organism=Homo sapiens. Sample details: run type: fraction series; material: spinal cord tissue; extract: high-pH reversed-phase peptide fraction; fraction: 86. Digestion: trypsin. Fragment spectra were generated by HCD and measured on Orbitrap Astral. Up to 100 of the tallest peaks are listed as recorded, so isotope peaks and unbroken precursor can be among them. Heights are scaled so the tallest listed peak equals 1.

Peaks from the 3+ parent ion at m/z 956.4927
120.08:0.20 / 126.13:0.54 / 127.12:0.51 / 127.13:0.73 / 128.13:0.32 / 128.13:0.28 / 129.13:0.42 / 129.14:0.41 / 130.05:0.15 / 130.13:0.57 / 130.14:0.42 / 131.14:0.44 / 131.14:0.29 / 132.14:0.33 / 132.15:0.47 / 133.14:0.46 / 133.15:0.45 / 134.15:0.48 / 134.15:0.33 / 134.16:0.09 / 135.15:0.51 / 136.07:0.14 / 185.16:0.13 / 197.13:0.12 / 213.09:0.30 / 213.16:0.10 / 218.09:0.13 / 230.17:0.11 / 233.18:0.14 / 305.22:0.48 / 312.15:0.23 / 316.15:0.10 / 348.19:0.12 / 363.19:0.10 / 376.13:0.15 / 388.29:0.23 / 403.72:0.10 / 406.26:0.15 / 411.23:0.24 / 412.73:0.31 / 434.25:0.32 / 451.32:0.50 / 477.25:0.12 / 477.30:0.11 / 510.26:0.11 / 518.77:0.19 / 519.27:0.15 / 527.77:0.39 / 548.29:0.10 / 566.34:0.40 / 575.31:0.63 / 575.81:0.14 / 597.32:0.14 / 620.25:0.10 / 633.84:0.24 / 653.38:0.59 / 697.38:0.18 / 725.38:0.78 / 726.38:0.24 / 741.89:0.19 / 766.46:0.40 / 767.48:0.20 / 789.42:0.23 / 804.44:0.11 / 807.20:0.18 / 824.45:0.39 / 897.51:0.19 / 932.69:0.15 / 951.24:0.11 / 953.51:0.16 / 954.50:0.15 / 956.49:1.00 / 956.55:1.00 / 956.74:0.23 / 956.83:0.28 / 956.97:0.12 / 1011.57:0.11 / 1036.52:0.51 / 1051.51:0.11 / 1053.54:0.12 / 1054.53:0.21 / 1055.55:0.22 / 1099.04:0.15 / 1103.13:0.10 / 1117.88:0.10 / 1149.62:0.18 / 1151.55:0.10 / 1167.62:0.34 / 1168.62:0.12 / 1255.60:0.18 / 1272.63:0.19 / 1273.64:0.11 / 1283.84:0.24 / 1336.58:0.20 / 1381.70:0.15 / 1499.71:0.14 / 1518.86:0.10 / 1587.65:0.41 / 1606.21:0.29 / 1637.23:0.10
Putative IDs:
1. (+304.21)-EYQVETIVDTLC(+57.02)TNMLSDK(+304.21) (near certain)
Modifications: a TMTpro tag on the N-terminus, carbamidomethylation on C12 and a TMTpro tag on K19
Theoretical neutral mass: 2866.4589 Da
Precursor mass error: -0.9 ppm
Share of listed intensity explained: 62%
Species: Homo sapiens
Precursor neutral mass: 2866.456 Da
Assigned peaks: 126.13 tag reporter | 127.12 tag reporter | 127.13 tag reporter | 128.13 tag reporter | 128.13 tag reporter | 129.13 tag reporter | 129.14 tag reporter | 130.13 tag reporter | 130.14 tag reporter | 131.14 tag reporter | 131.14 tag reporter | 132.14 tag reporter | 132.15 tag reporter | 133.14 tag reporter | 133.15 tag reporter | 134.15 tag reporter | 134.15 tag reporter | 134.16 tag reporter | 135.15 tag reporter | 136.07 imm. Y | 305.22 whole tag | 376.13 C(+57.02)TN internal | 406.26 a1 | 434.25 b1 | 451.32 y1 | 548.29 y7-NH3^2+ | 566.34 y2 | 597.32 b2 | 653.38 y3 | 697.38 a3 | 725.38 b3 | 726.38 b3 M+1 | 766.46 y4 | 824.45 b4 | 897.51 y5 | 953.51 b5 | 956.49 precursor^3+ | 956.83 precursor^3+ M+1 | 1036.52 b6-H2O | 1054.53 b6 | 1149.62 b7-H2O | 1167.62 b7 | 1168.62 b7 M+1 | 1255.60 y8-NH3 | 1272.63 y8 | 1273.64 y8 M+1 | 1381.70 b9